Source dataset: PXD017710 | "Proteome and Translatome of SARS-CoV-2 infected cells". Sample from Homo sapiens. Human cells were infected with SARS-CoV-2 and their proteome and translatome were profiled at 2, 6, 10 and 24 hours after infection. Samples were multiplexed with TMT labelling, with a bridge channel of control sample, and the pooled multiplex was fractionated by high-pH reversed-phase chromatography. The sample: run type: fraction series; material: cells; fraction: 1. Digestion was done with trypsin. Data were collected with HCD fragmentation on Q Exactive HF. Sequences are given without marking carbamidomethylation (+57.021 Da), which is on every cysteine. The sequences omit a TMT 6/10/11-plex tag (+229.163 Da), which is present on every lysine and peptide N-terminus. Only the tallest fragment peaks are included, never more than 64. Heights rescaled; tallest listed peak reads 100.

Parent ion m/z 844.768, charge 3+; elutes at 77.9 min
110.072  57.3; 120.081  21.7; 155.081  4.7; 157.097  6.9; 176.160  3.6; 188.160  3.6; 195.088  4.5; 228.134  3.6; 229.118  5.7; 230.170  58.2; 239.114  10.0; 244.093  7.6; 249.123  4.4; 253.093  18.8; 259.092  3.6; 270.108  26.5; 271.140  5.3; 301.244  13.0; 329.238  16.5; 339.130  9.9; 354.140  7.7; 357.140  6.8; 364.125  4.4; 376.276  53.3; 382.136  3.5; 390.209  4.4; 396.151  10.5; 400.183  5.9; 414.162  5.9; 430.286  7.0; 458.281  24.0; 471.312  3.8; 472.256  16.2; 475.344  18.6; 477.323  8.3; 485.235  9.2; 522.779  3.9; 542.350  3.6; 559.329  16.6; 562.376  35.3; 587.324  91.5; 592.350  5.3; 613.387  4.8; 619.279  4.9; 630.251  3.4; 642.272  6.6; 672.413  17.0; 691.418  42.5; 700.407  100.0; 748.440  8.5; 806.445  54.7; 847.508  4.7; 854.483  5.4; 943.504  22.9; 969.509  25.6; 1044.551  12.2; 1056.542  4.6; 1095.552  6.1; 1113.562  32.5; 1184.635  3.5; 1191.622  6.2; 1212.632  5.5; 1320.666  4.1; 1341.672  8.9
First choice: VEELPGDSGVEFTHDESVK
ID confidence: secure
Next best: none close
Formula: C105[13C]8H176N24[15N]2O39
Calculated monoisotopic mass: 2531.2797 Da
Share of listed intensity explained: 88%
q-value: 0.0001
Source protein: F-box only protein 2 (FBXO2, Q9UK22)
Protein's organism: Homo sapiens
Measured neutral mass: 2531.282 Da
Peak assignments:
| m/z | ion |
|---|---|
| 376.28 | y1 |
| 475.34 | y2 |
| 562.38 | y3 |
| 691.42 | y4 |
| 806.45 | y5 |
| 943.50 | y6 |
| 472.26 | y6++ |
| 1044.55 | y7 |
| 522.78 | y7++ |
| 1191.62 | y8 |
| 1320.67 | y9 |
| 329.24 | b1 |
| 458.28 | b2 |
| 587.32 | b3 |
| 700.41 | b4 |
| 854.48 | b6 |
| 969.51 | b7 |
| 1056.54 | b8 |
| 1113.56 | b9 |
| 1212.63 | b10 |
| 1341.67 | b11 |
| 1095.55 | b9-H2O |
| 301.24 | a1 |
| 430.29 | a2 |
| 559.33 | a3 |
| 672.41 | a4 |
| 1184.64 | a10 |
| 155.08 | int PG |
| 157.10 | int GV |
| 229.12 | int VE |
| 239.11 | int TH |
| 249.12 | int FT |
| 253.09 | int HD |
| 259.09 | int EE |
| 270.11 | int PGD |
| 354.14 | int THD |
| 357.14 | int PGDS |
| 364.13 | int HDE-H2O |
| 382.14 | int HDE |
| 414.16 | int PGDSG |
| 110.07 | imm H |
| 120.08 | imm F |
| 230.17 | cleaved tag |
Probable second peptide in the scan: LQAALDDEEAGGRPAM(+15.99)EPGNGSLDLGGDSAGR (4+), giving y4 390.21, b2 471.31, b3 542.35, b4 613.39, y7 619.28